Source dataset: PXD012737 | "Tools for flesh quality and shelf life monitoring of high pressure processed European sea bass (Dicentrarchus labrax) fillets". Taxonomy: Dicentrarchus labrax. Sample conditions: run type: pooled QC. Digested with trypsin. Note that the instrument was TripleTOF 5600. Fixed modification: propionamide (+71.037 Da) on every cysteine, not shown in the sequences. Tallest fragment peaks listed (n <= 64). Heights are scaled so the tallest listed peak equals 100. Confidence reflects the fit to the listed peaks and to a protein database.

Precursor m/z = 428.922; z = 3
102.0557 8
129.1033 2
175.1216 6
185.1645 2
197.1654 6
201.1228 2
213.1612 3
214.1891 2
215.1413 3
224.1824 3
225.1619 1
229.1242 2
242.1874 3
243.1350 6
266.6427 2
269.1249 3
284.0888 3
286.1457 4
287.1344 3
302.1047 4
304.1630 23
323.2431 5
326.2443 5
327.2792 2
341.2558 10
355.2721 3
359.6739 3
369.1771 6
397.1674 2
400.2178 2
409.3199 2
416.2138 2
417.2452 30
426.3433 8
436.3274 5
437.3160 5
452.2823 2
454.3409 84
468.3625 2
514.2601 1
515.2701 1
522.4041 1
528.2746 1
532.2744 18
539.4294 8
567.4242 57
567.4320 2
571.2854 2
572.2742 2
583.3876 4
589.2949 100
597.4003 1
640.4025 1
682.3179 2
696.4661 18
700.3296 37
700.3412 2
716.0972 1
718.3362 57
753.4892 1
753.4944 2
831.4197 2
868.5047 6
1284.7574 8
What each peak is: y1 +R at 175.1216, y2 +E at 304.1630, y3 +L at 417.2452, y4 +D at 532.2744, y4²⁺ at 266.6427, y5 +G at 589.2949, y6 +E at 718.3362, y6²⁺ at 359.6739, y7 +L at 831.4197, y7²⁺ at 416.2138, b2 +KL at 242.1874, b3 +V at 341.2558, b4 +I at 454.3409, b5 +L at 567.4242, b6 +E at 696.4661, b7 +G at 753.4892, b8 +D at 868.5047, y2-NH3 at 287.1344, y3-NH3 at 400.2178, y4-H2O at 514.2601, y5-H2O at 571.2854, y5-NH3 at 572.2742, y6-H2O at 700.3296, b2-NH3 at 225.1619, b3-H2O at 323.2431, b4-H2O at 436.3274, b4-NH3 at 437.3160, a2 at 214.1891, a4 at 426.3433, a5 at 539.4294, parent at 1284.7574, LV-CO internal at 185.1645, LV internal at 213.1612, LE-CO internal at 215.1413, LE internal at 243.1350, LVI internal at 326.2443, immonium E at 102.0557
Match: KLVILEGDLER
Certainty: low, 50%
Also possible: KLVIIEGDLER, low, 50%
Observed mass: 1283.744 Da